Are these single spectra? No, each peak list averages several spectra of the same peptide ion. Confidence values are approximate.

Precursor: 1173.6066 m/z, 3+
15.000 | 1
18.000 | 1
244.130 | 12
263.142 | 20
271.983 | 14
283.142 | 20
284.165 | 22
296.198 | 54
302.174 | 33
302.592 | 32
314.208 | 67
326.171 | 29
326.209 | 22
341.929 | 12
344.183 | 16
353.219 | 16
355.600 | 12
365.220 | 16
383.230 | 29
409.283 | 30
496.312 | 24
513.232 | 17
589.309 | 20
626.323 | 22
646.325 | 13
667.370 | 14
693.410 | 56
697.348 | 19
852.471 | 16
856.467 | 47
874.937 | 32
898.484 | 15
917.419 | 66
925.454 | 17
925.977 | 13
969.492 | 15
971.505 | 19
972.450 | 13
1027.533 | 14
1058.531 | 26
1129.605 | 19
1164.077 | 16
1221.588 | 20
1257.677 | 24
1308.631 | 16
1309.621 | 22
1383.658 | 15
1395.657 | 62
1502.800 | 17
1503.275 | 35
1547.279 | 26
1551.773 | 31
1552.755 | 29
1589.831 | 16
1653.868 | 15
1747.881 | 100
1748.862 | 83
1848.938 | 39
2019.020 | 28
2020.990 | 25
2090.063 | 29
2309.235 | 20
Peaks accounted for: 1747.881 = y16 | 1748.862 = y16 13C | 314.208 = b3 | 1395.657 = y12 | 693.410 = y6 | 296.198 = b3-H2O | 856.467 = y7 | 1848.938 = y17 | 1503.275 = y29^2 | 302.174 = TLS internal | 1551.773 = y14 | 409.283 = b4-H2O | 1552.755 = y14 13C | 326.171 = TEL-H2O internal | 2090.063 = y20 | 2019.020 = y19 | 1058.531 = y9 | 496.312 = b5-H2O | 284.165 = y2 | 1309.621 = y11 13C | 1221.588 = y10 | 971.505 = y8 | 353.219 = PVGV internal | 344.183 = TEL internal | 1308.631 = y11 | 1653.868 = y32^2 | 898.484 = b9 | 1027.533 = b10 | 244.130 = GVS internal
Possible sequences:
* VITLSPAN[+0.9840]TELAFAAGITPVGVSSYSDYPLQAHK	almost certain, 99%
PTMs: deamidation on N8
Formula: C160H248N38O51
Monoisotopic mass: 3517.7981 Da
Share of listed intensity explained: 61%
Backbone bonds with an ion: 18 of 33

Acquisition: Source organism: Escherichia coli. Note that fragmentation was by HCD.